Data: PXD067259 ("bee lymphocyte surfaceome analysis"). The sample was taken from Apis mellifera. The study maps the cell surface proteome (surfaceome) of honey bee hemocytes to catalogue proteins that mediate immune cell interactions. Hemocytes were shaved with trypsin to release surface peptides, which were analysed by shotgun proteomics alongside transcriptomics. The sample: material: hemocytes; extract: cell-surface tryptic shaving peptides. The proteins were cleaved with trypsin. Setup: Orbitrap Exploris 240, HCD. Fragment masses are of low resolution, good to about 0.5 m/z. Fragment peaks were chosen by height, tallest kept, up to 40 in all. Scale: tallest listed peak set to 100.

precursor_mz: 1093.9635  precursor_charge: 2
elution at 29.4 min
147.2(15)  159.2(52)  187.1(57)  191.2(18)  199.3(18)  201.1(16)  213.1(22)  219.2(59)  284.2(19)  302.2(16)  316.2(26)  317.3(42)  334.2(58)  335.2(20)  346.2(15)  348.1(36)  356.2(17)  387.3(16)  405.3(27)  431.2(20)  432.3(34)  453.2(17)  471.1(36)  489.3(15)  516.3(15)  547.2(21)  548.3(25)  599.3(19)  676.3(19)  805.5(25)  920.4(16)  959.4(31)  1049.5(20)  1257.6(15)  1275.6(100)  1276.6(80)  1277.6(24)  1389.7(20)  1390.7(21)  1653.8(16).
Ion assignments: 1275.6 = y11 | 1276.6 = y11 isotope | 334.2 = b3 | 187.1 = b2 | 159.2 = a2 | 317.3 = y3 | 432.3 = y4 | 405.3 = b4 | 316.2 = b3-H2O | 805.5 = y7 | 1390.7 = y12 isotope | 547.2 = y5 | 1389.7 = y12 | 1049.5 = y9 | 676.3 = y6 | 1653.8 = y14 | 387.3 = b4-H2O | 920.4 = y8 | 147.2 = y1 | 516.3 = b5-H2O | 1257.6 = y11-H2O
Best candidate: SVFAETYNPEEDEEDDGLK
Certainty: 99%
Next best: nothing close
Calculated monoisotopic mass: 2185.9175 Da; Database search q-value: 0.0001; Protein: cAMP-dependent protein kinase type II regulatory subunit (409390, A0A7M7TEX3); Residues: 85-103; Neutral mass: 2185.912 Da